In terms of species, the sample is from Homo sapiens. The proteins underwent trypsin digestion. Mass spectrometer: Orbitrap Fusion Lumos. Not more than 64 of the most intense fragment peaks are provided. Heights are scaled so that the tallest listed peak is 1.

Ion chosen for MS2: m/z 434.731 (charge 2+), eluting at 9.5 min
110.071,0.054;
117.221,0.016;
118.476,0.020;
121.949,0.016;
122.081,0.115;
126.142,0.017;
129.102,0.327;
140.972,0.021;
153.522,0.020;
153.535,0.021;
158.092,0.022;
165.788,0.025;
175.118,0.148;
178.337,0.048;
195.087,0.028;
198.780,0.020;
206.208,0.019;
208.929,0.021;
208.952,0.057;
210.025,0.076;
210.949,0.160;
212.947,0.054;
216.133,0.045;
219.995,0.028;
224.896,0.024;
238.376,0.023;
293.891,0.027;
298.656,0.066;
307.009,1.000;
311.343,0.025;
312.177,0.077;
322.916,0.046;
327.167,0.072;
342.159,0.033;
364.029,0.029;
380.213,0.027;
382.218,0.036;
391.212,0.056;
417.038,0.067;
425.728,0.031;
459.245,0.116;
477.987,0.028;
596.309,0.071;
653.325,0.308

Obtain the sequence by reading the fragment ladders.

Neutral precursor mass: 867.447 Da, from m/z 434.731 at charge 2+.

y series | from C-terminus | start H2O + H+ (19.018):
y1 175.118: +156.100 = R
y2 312.177: +137.059 = H
y3 459.245: +147.068 = F
y4 596.309: +137.064 = H
y5 653.325: +57.016 = G
The whole peptide (MH+) lies 215.13 above the last y ion, matching a gap that may be K + S (this step gives no order)

What the steps support is <gap 215.13>GHFHR; they leave the rest open.

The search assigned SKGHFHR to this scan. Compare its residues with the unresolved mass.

The gap of 215.13 is SK, calculated 215.127.
Its calculated mass is 867.446 Da, and the precursor gives 867.447.

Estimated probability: 99%
What each peak is: 653.325 (y5), 175.118 (y1), 459.245 (y3), 312.177 (y2), 327.167 (y5++), 596.309 (y4), 298.656 (y4++), 391.212 (y6++), 110.071 (immonium H), 216.133 (b2), 425.728 (precursor-H2O++), 158.092 (y1-NH3)